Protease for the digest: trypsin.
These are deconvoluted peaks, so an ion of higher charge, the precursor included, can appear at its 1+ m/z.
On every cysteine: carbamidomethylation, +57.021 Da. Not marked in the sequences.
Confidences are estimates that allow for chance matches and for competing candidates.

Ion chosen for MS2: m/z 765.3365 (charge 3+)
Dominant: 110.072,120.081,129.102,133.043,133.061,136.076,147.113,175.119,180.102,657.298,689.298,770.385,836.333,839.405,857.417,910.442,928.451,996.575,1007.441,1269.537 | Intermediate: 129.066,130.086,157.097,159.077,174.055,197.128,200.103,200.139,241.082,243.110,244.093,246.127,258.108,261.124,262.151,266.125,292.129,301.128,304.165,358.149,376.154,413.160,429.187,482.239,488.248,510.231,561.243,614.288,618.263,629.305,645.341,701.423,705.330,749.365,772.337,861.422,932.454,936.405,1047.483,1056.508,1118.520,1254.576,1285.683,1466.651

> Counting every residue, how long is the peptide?
20 amino acid residues.

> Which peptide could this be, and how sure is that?
GVDTHFLSAQECIM[+15.9949]AGHYQN, 0.99

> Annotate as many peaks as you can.
y1 133.061
y4 561.243
y5 618.263
y6 689.298
y7 836.333
b2 157.097
b5 510.231
b6 657.298
b7 770.385
b8 857.417
b9 928.451
b10 1056.508
y2-H2O 243.110
y2-NH3 244.093
y7-CH4SO 772.337
b8-H2O 839.405
b9-H2O 910.442
a2 129.102
a5 482.239
a6 629.305
int. AG 129.066
int. SA 159.077
int. AQ 200.103
int. QE 258.108
int. IM[+15.9949] 261.124
int. AGH 266.125
int. YQ 292.129
int. HY 301.128
int. GHY 358.149
int. M[+15.9949]AGH 413.160
int. HYQ 429.187
imm(H) 110.072
imm(F) 120.081
imm(C(cam)) 133.043
imm(Y) 136.076

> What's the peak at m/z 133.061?
m/z 133.061 is due to y1, that is, the last residue (N), charge 1+.

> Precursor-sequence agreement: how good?
Compared with the calculated m/z (765.3370), the error amounts to -0.7 ppm.

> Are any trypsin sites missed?
Missed cleavages: none.